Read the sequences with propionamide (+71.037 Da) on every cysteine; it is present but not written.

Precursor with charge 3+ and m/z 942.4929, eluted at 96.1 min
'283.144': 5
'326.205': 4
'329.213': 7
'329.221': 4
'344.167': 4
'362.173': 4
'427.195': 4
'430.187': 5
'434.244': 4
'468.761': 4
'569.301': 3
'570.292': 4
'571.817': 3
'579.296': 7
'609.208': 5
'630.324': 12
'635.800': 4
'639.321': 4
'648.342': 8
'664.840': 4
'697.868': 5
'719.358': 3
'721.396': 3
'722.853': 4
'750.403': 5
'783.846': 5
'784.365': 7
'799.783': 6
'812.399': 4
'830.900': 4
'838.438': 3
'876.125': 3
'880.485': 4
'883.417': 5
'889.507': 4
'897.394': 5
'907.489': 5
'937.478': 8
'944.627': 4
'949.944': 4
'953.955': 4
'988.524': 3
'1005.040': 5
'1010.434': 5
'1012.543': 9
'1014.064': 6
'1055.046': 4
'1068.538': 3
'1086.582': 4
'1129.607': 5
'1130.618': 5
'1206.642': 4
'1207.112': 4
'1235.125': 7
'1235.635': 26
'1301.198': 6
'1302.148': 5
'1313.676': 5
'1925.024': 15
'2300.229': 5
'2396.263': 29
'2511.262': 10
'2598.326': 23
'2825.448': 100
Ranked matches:
1) LNSDPQFVLAQNVGTTHDLLDICLK (very likely)
Mods: only the fixed ones | Molecular formula: C124H201N33O40S | Calculated mass: 2824.4429 Da | Explained intensity: 43% | Bonds covered: 6 of 24 | From protein: Bleomycin hydrolase (BLMH, Q13867) | Neutral mass: 2824.457 Da | Stretches of unproven order: L1-N2, P5-F7, L9-I22, C23-K25
Peaks accounted for: b4 (430.187); y3 (434.244); b7-H2O (784.365); b8-H2O (883.417); y18^2+ (1012.543); b10-NH3 (1068.538); y17 (1925.024); y21 (2396.263); y22 (2511.262); y23 (2598.326); precursor (2825.448)

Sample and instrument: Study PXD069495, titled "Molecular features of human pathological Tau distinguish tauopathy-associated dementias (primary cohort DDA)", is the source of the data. The sample is from Homo sapiens. Sample conditions: material: cerebral cortex; clinical group: Alzheimer disease; extract: sarkosyl-insoluble fraction. The protease here was trypsin. The experiment used timsTOF Pro as its mass spectrometer.